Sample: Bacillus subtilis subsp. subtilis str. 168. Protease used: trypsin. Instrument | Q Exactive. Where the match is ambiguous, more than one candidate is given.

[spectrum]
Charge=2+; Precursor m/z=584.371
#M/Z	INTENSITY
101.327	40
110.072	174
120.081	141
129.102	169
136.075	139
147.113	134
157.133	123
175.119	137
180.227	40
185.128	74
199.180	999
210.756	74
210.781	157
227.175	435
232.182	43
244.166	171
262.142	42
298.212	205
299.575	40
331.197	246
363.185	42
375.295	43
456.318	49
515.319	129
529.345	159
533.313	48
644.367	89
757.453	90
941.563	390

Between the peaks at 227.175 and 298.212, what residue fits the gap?
That is a gap of 71.037, so it matches alanine (A) (residue mass 71.037).

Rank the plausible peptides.
#1 LIALLEAISPK	high

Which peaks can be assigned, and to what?
y(1)-H2O (129.102), y(1) (147.113), IA-CO internal (157.133), IA internal (185.128), a(2) (199.180), b(2) (227.175), y(2) (244.166), b(3) (298.212), y(3) (331.197), y(5) (515.319), y(6) (644.367), y(7) (757.453), y(9) (941.563)

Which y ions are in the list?
y1, y2, y3, y5, y6, y7 and y9.

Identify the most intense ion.
The signal at m/z 199.180 is annotated a(2): the first 2 residues (LI), charge 1+, minus CO.